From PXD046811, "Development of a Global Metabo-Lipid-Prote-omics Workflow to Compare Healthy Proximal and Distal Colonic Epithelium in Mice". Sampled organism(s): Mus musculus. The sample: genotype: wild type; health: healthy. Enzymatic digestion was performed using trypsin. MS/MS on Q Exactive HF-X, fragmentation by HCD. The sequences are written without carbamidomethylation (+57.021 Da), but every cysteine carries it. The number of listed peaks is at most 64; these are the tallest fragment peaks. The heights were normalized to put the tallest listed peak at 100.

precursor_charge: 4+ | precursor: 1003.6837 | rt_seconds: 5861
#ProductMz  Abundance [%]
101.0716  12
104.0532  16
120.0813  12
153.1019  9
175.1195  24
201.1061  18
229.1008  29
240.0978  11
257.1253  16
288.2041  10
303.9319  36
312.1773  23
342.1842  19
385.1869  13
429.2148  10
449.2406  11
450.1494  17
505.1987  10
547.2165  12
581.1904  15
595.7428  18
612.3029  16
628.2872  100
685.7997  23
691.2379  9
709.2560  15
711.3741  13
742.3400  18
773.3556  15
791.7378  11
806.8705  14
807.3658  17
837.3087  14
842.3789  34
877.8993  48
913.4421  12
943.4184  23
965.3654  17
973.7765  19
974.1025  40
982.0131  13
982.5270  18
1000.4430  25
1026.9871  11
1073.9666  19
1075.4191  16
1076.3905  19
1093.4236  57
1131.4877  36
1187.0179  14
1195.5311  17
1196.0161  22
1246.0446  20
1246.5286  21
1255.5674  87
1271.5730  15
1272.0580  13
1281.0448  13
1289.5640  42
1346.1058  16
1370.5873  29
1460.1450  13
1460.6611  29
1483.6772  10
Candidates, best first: {"GTMCMQQQQPMLSTQDFNMAAEIDPMNSDVYHHR": "firm"}
Calculated monoisotopic mass: 4010.6937 Da | Mass error: +3.0 ppm | Share of listed intensity explained: 80% | Bond coverage: 26 of 33 | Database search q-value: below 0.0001 | Observed mass: 4010.706 Da
Interpreted peaks: 101.07 -> immonium Q, 104.05 -> immonium M, 120.08 -> immonium F, 175.12 -> y1, 201.11 -> internal PM-28, 229.10 -> internal PM, 257.13 -> internal QQ, 312.18 -> y2, 342.18 -> internal PML, 385.19 -> internal QQQ, 429.21 -> internal PMLS, 449.24 -> y3, 450.15 -> b4, 581.19 -> b5, 612.30 -> y4, 628.29 -> y10^2+, 685.80 -> y11^2+, 691.24 -> b6-18, 709.26 -> b6, 711.37 -> y5, 742.34 -> y12^2+, 806.87 -> y13^2+, 807.37 -> y13^2+ isotope, 837.31 -> b7, 842.38 -> y14^2+, 877.90 -> y15^2+, 913.44 -> y7, 943.42 -> y16^2+, 965.37 -> b8, 973.78 -> y25^3+, 974.10 -> y25^3+ isotope, 1000.44 -> y17^2+, 1073.97 -> y18^2+, 1075.42 -> b9-18, 1076.39 -> b9-17, 1093.42 -> b9, 1131.49 -> y19^2+, 1187.02 -> y20-17^2+, 1195.53 -> y20^2+, 1246.04 -> y21^2+, 1255.57 -> y10, 1281.04 -> y22-17^2+, 1289.56 -> y22^2+, 1346.11 -> y23^2+, 1370.59 -> y11, 1460.15 -> y25^2+, 1483.68 -> y12